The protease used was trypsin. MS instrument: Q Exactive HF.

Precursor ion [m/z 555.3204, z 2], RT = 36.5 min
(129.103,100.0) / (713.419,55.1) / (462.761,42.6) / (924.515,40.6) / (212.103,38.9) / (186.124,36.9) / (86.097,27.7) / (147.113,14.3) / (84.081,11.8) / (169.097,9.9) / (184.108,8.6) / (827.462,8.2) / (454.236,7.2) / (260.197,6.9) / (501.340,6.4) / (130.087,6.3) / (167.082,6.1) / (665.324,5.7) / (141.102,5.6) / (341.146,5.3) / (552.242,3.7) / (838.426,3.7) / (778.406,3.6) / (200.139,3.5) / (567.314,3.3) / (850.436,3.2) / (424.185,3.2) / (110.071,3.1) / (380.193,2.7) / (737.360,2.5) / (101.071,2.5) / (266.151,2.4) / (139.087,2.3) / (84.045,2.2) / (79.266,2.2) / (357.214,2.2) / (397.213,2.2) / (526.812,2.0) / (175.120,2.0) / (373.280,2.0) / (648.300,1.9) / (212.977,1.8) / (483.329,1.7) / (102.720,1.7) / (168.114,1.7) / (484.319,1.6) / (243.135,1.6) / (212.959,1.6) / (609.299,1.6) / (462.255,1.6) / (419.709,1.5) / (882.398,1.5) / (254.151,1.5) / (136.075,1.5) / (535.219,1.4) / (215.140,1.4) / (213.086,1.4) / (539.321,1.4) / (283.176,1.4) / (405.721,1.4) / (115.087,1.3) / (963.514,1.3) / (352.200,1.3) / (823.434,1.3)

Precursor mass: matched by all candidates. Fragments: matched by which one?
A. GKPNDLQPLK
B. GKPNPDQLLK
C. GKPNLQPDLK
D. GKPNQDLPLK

Best fit: B

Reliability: almost certain
Peaks accounted for:
m/z 147.113: y1
m/z 260.197: y2
m/z 373.280: y3
m/z 501.340: y4
m/z 713.419: y6
m/z 357.214: y6++
m/z 827.462: y7
m/z 924.515: y8
m/z 462.761: y8++
m/z 526.812: y9++
m/z 186.124: b2
m/z 283.176: b3
m/z 609.299: b6
m/z 737.360: b7
m/z 850.436: b8
m/z 129.103: y1-H2O
m/z 130.087: y1-NH3
m/z 483.329: y4-H2O
m/z 484.319: y4-NH3
m/z 405.721: y7-NH3++
m/z 168.114: b2-H2O
m/z 169.097: b2-NH3
m/z 266.151: b3-NH3
m/z 380.193: b4-NH3
m/z 184.108: int PN-CO
m/z 212.103: int PN
m/z 213.086: int PD
m/z 341.146: int PDQ
m/z 424.185: int PNPD
m/z 552.242: int PNPDQ
m/z 567.314: int PDQLL
m/z 665.324: int PNPDQL
m/z 84.045: imm. Q-NH3
m/z 84.081: imm. K-NH3
m/z 86.097: imm. L/I
m/z 101.071: imm. Q